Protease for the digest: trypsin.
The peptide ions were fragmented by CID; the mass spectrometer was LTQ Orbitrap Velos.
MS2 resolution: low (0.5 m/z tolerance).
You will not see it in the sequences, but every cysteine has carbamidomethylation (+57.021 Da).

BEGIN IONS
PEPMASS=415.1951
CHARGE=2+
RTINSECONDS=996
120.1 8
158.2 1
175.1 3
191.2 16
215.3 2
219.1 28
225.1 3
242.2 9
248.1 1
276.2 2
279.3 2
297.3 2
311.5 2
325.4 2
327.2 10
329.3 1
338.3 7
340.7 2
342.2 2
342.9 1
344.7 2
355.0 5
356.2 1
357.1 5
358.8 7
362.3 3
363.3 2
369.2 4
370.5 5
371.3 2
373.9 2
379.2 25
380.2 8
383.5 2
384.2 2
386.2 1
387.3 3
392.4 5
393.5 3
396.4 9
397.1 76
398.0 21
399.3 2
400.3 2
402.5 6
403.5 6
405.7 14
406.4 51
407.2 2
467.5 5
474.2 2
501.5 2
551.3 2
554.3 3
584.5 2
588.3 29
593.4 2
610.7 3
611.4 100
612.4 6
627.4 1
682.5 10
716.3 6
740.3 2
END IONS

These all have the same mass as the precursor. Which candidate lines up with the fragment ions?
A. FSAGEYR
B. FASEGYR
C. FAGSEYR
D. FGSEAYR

C, FAGSEYR. b and y ions with a match: 5 for A, 5 for B, 9 for C and 3 for D.

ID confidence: very high
Peak annotations: 175.1 y1 | 338.3 y2 | 467.5 y3 | 611.4 y5 | 682.5 y6 | 219.1 b2 | 593.4 y5-H2O | 191.2 a2 | 406.4 precursor-H2O²⁺ | 612.4 y5+i